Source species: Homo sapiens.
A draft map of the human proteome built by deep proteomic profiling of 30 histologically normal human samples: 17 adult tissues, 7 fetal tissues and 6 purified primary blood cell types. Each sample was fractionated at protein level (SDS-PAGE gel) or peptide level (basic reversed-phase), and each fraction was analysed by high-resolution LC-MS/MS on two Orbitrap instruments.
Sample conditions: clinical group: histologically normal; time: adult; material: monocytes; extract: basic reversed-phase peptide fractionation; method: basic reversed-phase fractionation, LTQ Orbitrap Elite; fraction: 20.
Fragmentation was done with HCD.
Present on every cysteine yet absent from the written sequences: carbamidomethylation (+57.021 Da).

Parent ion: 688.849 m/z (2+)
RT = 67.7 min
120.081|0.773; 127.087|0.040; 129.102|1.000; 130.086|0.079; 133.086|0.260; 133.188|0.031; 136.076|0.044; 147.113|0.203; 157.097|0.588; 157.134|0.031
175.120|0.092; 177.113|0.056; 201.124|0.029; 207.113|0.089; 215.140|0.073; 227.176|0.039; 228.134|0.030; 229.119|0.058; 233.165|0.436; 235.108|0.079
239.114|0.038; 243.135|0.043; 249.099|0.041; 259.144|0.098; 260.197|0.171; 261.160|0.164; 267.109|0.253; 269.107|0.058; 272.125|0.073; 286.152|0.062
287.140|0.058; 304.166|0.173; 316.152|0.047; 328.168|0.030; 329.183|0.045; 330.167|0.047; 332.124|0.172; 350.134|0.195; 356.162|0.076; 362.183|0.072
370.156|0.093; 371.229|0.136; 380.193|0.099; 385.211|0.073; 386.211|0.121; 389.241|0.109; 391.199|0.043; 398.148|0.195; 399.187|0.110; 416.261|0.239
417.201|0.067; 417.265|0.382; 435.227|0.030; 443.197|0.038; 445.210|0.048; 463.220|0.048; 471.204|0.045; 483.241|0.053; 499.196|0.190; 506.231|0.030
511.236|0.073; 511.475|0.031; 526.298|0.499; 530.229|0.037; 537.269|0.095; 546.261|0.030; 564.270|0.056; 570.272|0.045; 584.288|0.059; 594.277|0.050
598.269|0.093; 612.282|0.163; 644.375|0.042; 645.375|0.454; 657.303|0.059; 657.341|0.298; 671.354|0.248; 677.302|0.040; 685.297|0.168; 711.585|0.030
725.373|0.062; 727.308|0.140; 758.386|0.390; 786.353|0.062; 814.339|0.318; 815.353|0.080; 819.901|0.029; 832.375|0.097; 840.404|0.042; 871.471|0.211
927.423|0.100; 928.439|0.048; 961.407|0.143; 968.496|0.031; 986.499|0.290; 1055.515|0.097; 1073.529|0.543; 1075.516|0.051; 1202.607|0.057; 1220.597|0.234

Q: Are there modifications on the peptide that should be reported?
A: Yes, it carries carbamylation on the N-terminus.

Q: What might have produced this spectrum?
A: (carb)-LFSDLTMHELK
Assignment confidence: almost certain
Alternative assignments: none

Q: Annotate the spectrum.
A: 129.102 = a1, 120.081 = imm. F, 157.097 = b1, 1073.529 = y9, 526.298 = y4, 758.386 = y6, 657.341 = y5, 986.499 = y8, 267.109 = internal HE, 1220.597 = y10, 871.471 = y7, 147.113 = y1, 398.148 = internal MHE, 350.134 = internal FSD, 499.196 = internal TMHE, 304.166 = b2, 332.124 = internal FSD-H2O, 260.197 = y2, 371.229 = y3-H2O, 389.241 = y3, 380.193 = internal HEL, 1055.515 = y9-H2O, 537.269 = y9²⁺, 370.156 = internal TMH, 207.113 = internal FS-CO, 130.086 = y1-NH3, 235.108 = internal FS, 511.236 = internal MHEL, 215.140 = internal LT, 362.183 = internal HEL-H2O, 417.201 = internal SDLT, 286.152 = b2-H2O, 229.119 = internal DL, 269.107 = internal MH, 483.241 = internal LTMH, 463.220 = internal FSDL, 330.167 = internal DLT, 316.152 = internal SDL, 391.199 = b3, 243.135 = internal EL, 249.099 = internal HE-H2O, 239.114 = internal HE-CO, 968.496 = y8-H2O, 201.124 = internal DL-CO

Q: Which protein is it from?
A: Transcription elongation factor SPT5 (SUPT5H, O00267), residues 502 to 512.